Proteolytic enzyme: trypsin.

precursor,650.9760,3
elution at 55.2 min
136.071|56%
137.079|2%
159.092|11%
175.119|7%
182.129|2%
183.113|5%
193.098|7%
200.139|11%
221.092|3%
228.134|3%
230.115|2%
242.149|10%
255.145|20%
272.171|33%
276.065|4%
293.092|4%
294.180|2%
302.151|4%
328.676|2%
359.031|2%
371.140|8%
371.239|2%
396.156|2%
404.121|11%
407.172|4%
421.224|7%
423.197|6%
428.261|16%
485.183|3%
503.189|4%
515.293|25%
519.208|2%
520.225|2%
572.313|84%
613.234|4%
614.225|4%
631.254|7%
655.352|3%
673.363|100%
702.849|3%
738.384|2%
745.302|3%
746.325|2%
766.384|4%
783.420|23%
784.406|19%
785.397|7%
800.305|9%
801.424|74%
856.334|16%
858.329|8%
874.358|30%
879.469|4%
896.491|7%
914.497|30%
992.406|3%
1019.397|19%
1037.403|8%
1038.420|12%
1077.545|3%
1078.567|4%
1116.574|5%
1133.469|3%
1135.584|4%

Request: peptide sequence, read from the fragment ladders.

The neutral mass calculated from the precursor m/z 650.9760 and charge 3+ is 1949.906 Da.

Beginning at water plus a proton (19.018), read the y ions from the C-terminus:
y1 175.119: +156.101 = R
y2 272.171: +97.052 = P
y3 371.239: +99.068 = V
y4 428.261: +57.022 = G
y5 515.293: +87.032 = S
y6 572.313: +57.020 = G
y7 673.363: +101.050 = T
y8 801.424: +128.061 = Q
y9 914.497: +113.073 = L/I
The whole peptide (MH+) lies 1036.42 above the last y ion, matching residues not identified by this step

b series | from N-terminus | start H+ (1.007):
b2 228.134: +227.127 = a gap consistent with A + R, or L/I + N, or Q + V
b4 503.189: +275.055 = a gap consistent with C(+57.02) + D
b5 631.254: +128.065 = Q
b7 874.358: +243.104 = a gap consistent with D + K, or D + Q, or E + N, or G + W
b8 1037.403: +163.045 = Y

These singly charged ions give only part of the sequence: [227.127][275.055]Q[243.104]YLQTGSGVPR. I and L are not distinguished.

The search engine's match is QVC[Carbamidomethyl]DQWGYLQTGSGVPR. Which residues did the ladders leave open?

QV accounts for the 227.127 gap (calc. 227.127).
C[Carbamidomethyl]D accounts for the 275.055 gap (calc. 275.058).
WG accounts for the 243.104 gap (calc. 243.101).
Its calculated mass is 1949.905 Da, and the precursor gives 1949.906.

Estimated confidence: 99%
Fragment matches:
* 175.119 = y1
* 272.171 = y2
* 371.239 = y3
* 428.261 = y4
* 515.293 = y5
* 572.313 = y6
* 673.363 = y7
* 801.424 = y8
* 914.497 = y9
* 228.134 = b2
* 503.189 = b4
* 631.254 = b5
* 874.358 = b7
* 1037.403 = b8
* 255.145 = y2-17
* 655.352 = y7-18
* 328.676 = y7-17(2+)
* 783.420 = y8-18
* 784.406 = y8-17
* 896.491 = y9-18
* 1116.574 = y11-18
* 371.140 = b3-17
* 485.183 = b4-18
* 613.234 = b5-18
* 614.225 = b5-17
* 800.305 = b6-17
* 856.334 = b7-18
* 1019.397 = b8-18
* 1133.469 = b9-17
* 200.139 = a2
* 193.098 = GY-28 internal
* 221.092 = GY internal
* 230.115 = QT internal
* 242.149 = LQ internal
* 276.065 = C[Carbamidomethyl]D internal
* 404.121 = C[Carbamidomethyl]DQ internal
* 407.172 = WGY internal
* 159.092 = imm W